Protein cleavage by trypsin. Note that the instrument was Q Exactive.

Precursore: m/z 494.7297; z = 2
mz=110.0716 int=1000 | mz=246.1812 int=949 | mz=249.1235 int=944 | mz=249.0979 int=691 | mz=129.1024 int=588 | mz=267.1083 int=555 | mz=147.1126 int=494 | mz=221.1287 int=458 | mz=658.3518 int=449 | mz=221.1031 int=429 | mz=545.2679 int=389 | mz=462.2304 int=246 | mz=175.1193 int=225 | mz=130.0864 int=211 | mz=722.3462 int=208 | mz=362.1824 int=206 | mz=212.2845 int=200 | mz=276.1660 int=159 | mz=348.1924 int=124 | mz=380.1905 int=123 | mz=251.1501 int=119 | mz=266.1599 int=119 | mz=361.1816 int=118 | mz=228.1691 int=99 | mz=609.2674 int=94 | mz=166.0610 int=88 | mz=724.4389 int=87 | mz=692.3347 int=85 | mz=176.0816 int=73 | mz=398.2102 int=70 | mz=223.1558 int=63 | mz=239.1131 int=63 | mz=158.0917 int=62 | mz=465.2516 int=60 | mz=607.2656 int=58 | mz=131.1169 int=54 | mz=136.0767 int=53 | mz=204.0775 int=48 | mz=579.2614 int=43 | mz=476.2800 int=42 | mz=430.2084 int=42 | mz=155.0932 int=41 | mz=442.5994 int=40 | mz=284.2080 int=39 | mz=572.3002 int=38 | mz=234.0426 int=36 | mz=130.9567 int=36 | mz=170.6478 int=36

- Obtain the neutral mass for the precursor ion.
  By the relation M = (m/z − 1.00728) × 2, M is 987.445 Da.

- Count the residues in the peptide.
  Residues: 8.

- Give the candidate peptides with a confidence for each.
  - EHLM[Oxidation]TGER: very strong, 99%

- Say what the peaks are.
  * 110.0716 = immonium H
* 158.0917 = y1-NH3
* 175.1193 = y1
* 239.1131 = a2
* 249.0979 = b2-H2O
* 267.1083 = b2
* 361.1816 = y3
* 362.1824 = b3-H2O
* 380.1905 = b3
* 398.2102 = y7-CH4SO(2+)
* 430.2084 = y7(2+)
* 462.2304 = y4
* 545.2679 = y5-CH4SO
* 609.2674 = y5
* 658.3518 = y6-CH4SO
* 722.3462 = y6